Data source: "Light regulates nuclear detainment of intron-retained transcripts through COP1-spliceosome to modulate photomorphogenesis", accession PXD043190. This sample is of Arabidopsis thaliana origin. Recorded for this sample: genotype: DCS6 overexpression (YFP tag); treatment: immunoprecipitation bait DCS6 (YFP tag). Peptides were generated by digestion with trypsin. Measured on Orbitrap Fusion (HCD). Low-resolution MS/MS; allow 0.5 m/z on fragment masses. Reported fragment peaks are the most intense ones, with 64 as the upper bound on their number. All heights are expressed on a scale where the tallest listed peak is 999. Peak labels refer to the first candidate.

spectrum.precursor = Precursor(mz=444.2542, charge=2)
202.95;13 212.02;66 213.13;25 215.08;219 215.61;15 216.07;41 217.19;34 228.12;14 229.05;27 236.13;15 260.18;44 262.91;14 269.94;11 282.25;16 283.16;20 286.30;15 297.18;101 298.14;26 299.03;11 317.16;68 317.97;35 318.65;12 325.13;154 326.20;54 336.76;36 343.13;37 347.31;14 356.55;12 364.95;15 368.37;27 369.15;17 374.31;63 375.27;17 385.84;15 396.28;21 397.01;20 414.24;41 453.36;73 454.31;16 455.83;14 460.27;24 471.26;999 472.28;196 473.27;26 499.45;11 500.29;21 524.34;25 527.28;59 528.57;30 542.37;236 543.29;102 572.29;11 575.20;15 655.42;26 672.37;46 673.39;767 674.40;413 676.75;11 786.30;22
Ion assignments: 260.18 [y(2)], 317.16 [y(3)], 374.31 [y(4)], 471.26 [y(5)], 542.37 [y(6)], 673.39 [y(7)], 215.08 [b(2)], 524.34 [y(6)-H2O], 375.27 [y(4) isotope], 472.28 [y(5) isotope], 543.29 [y(6) isotope], 674.40 [y(7) isotope]
Leading candidate: TIMAPGGLK 99%
Calculated monoisotopic mass: 886.4946 Da | Mass error: -0.9 ppm | Intensity explained: 70% | Bond coverage: 6 of 8 | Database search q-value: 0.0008 | Specificity: one end was not made by the enzyme